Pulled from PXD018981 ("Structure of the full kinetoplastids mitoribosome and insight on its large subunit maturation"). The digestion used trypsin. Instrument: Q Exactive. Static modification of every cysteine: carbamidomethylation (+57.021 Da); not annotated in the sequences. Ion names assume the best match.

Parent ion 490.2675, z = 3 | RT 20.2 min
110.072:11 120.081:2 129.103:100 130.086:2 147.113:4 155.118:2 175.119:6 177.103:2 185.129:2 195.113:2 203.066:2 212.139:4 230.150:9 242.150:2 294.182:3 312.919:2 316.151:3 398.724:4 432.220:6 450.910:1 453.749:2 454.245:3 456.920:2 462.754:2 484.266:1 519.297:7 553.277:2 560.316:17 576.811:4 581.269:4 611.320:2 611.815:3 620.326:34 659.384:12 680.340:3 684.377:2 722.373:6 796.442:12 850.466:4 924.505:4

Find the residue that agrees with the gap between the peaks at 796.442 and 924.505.
Spacing 128.063 -> glutamine (Q), residue mass 128.059.

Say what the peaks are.
imm(H) at 110.072, y(1) at 175.119, int. SD at 203.066, b(2)-18 at 212.139, b(2) at 230.150, int. IQ at 242.150, int. SDI at 316.151, y(6)^2+ at 398.724, y(3) at 432.220, y(7)-18^2+ at 453.749, y(7)-17^2+ at 454.245, y(7)^2+ at 462.754, p-18^3+ at 484.266, y(4) at 560.316, y(9)^2+ at 576.811, y(10)-18^2+ at 611.320, y(10)-17^2+ at 611.815, y(10)^2+ at 620.326, y(5) at 659.384, y(11)^2+ at 684.377, y(6) at 796.442, y(7) at 924.505

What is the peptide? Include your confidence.
TKSDIQHVKQER
Confidence in the match: 0.99

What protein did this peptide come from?
pyruvate dehydrogenase (acetyl-transferring) (LtaPh_1813400, A0A640KF87, Leishmania tarentolae), residues 294 to 305.

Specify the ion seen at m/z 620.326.
m/z 620.326 is assigned as y(10)^2+, that is, the last 10 residues (SDIQHVKQER), charge 2+.